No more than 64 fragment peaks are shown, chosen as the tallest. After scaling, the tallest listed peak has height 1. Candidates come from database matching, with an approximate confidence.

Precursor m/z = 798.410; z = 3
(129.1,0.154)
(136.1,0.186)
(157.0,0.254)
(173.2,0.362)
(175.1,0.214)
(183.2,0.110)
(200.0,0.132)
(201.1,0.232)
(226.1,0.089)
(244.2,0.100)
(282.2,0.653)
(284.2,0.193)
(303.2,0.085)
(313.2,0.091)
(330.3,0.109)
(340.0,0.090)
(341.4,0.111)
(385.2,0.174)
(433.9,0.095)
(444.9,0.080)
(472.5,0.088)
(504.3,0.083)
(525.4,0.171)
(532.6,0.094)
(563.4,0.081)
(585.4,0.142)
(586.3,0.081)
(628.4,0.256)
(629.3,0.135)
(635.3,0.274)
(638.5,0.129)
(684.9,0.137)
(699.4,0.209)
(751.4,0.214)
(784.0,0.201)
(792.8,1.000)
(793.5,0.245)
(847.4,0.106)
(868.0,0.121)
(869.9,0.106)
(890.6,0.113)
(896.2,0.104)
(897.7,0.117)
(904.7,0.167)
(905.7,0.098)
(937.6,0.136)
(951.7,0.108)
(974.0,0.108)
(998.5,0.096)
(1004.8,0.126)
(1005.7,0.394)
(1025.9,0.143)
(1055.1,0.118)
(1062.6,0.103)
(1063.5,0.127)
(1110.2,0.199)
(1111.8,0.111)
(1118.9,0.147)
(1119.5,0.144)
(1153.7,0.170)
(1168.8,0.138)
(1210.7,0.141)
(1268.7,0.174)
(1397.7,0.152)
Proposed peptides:
1. RIDSLPLTENFSLQTDMTRR, high
Cleavages seen: 7 of 19 | Protein match: Adenomatous polyposis coli protein (Apc, Q61315) | Taxon: Mus musculus | Observed mass: 2392.208 Da | Order not fixed by the main ion series: S4-L5, P6-E9, N10-D16, M17-R19
Peak assignments: {"a1": 129.1, "y1": 175.1, "y4^2": 282.2, "y2-18": 313.2, "b3": 385.2, "y4": 563.4, "b5": 585.4, "y11^2": 684.9, "precursor-18^3": 792.8, "y18^2": 1062.6, "b19^2 or y19-18^2": 1110.2, "y19^2": 1119.5, "b11-18": 1268.7}

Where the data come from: Sample: Mus musculus. Experimental condition: strain: Swiss; material: brain synaptic membrane fraction; time: postnatal day 15. Proteins were proteolysed with trypsin. Fragmentation: HCD; instrument: Orbitrap Fusion. Low-resolution MS/MS; allow 0.5 m/z on fragment masses.